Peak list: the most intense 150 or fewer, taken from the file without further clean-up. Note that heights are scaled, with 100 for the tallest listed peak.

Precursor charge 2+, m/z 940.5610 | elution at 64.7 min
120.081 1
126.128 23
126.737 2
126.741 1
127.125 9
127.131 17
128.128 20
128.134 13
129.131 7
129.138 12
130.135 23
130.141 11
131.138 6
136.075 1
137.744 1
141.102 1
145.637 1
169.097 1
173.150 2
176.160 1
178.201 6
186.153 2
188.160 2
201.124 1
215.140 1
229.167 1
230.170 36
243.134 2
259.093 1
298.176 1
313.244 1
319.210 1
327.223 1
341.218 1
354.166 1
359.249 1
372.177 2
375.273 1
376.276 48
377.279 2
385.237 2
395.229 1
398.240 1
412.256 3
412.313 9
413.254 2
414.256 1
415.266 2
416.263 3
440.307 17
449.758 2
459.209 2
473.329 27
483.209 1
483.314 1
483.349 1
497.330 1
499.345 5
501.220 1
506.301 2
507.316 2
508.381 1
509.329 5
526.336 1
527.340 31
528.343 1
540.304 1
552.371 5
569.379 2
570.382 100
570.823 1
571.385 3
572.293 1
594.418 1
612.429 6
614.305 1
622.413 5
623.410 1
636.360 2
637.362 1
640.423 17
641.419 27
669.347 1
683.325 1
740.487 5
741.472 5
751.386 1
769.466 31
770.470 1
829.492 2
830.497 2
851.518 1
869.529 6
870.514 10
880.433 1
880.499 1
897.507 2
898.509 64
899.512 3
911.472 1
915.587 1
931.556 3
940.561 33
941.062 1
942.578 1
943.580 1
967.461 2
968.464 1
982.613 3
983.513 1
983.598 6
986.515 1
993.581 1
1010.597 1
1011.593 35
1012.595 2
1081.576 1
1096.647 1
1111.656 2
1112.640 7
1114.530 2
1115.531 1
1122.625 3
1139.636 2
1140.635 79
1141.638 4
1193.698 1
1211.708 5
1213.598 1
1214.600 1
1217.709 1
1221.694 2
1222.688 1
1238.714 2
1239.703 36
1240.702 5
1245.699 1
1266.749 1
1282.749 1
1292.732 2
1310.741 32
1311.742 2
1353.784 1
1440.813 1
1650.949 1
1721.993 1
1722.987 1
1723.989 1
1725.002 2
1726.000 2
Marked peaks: 376.276 -> y1 +K(tmt), 473.329 -> y2 +P, 570.382 -> y3 +P, 641.419 -> y4 +A, 740.487 -> y5 +V, 869.529 -> y6 +E, 982.613 -> y7 +I, 1111.656 -> y8 +E, 1353.784 -> y10 +IE, 1440.813 -> y11 +S, 327.223 -> b1 +(tmt)-P, 440.307 -> b2 +L, 527.340 -> b3 +S, 640.423 -> b4 +I, 769.466 -> b5 +E, 898.509 -> b6 +E, 1011.593 -> b7 +I, 1140.635 -> b8 +E, 1239.703 -> b9 +V, 1310.741 -> b10 +A, 359.249 -> y1-NH3, 552.371 -> y3-H2O, 623.410 -> y4-H2O, 851.518 -> y6-H2O, 509.329 -> b3-H2O, 622.413 -> b4-H2O, 880.499 -> b6-H2O, 993.581 -> b7-H2O, 1122.625 -> b8-H2O, 1221.694 -> b9-H2O, 1292.732 -> b10-H2O, 412.313 -> a2, 499.345 -> a3, 612.429 -> a4, 741.472 -> a5, 870.514 -> a6, 983.598 -> a7, 1112.640 -> a8, 1211.708 -> a9, 1282.749 -> a10, 931.556 -> precursor-H2O++, 940.561 -> precursor++, 141.102 -> int. AP-CO, 169.097 -> int. AP, 201.124 -> int. LS, 215.140 -> int. IE-CO, 243.134 -> int. IE, 259.093 -> int. EE, 354.166 -> int. IEE-H2O, 372.177 -> int. IEE, 459.209 -> int. SIEE, 501.220 -> int. EEIE, 230.170 -> cleaved tag, 126.128 -> reporter ion, 127.125 -> reporter ion, 127.131 -> reporter ion, 128.128 -> reporter ion, 128.134 -> reporter ion, 129.131 -> reporter ion, 129.138 -> reporter ion, 130.135 -> reporter ion, 130.141 -> reporter ion, 131.138 -> reporter ion, 377.279 -> y1 13C, 528.343 -> b3 13C, 571.385 -> y3 13C, 770.470 -> b5 13C, 899.512 -> b6 13C, 941.062 -> precursor++ 13C, 1012.595 -> b7 13C, 1141.638 -> b8 13C, 1222.688 -> b9-H2O 13C, 1240.702 -> b9 13C, 1311.742 -> b10 13C
Best candidate: (tmt)-PLSIEEIEVAPPK(tmt)
Certainty: 99%
Elemental formula: C81[13C]8H148N16[15N]2O25 | Monoisotopic mass: 1879.1072 Da | Error: +0.1 ppm | Explained intensity: 90% | Backbone bonds with an ion: 12 of 12 | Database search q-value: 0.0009 | Protein: Alcohol dehydrogenase class-3 (Adh5, P28474) | Protein positions: 19-31 | Organism: Mus musculus | Residues the ladder does not order: none

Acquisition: organism=Mus musculus. Conditions of this sample: run type: fraction series; material: liver; genotype: Hlcs floxed; time: 24 h fasted; tmt mix: eGFP-injected control and iCre-injected Hlcs liver knockout; fraction: 3. The digesting enzyme was trypsin. Fragment spectra were generated by HCD and measured on Orbitrap Fusion Lumos.